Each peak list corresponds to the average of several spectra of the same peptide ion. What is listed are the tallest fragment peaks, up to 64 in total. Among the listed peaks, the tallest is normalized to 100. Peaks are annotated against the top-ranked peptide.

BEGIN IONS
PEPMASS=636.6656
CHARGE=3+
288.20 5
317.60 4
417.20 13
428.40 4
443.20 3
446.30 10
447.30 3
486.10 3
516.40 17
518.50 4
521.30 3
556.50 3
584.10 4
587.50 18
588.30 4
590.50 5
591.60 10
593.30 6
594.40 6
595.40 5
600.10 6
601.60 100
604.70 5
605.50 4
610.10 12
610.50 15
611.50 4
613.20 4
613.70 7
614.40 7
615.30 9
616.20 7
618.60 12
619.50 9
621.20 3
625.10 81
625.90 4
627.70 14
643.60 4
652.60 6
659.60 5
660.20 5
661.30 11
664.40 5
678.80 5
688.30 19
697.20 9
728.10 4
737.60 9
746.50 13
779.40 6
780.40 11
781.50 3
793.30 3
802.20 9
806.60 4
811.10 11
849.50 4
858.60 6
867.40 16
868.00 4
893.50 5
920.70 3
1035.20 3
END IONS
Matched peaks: y2+ 288.20 | y3+ 417.20 | y4+ 516.40 | y5+ 587.50 | y6+ 688.30 | b4+ 443.20 | b5+ 590.50 | b8+ 849.50 | b10++ 518.50 | b13++ 661.30 | b14++ 697.20 | b15++ 746.50 | b16++ 811.10 | b17++ 867.40 | b12-H2O++ 601.60 | b15-H2O++ 737.60 | b16-H2O++ 802.20
Candidate peptides:
#1 KSQVFSTAADGQTAVEIR	0.99
Modifications: none; Chemical formula: C81H134N24O29; Theoretical neutral mass: 1906.9749 Da; Taxon: Schizosaccharomyces pombe; Stretches of unproven order: K1-V4, S6-A8, A9-D10, G11-Q12

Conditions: Taxonomy: Schizosaccharomyces pombe. Ions fragmented via CID. The fragment scans are low resolution (about ±0.5 m/z).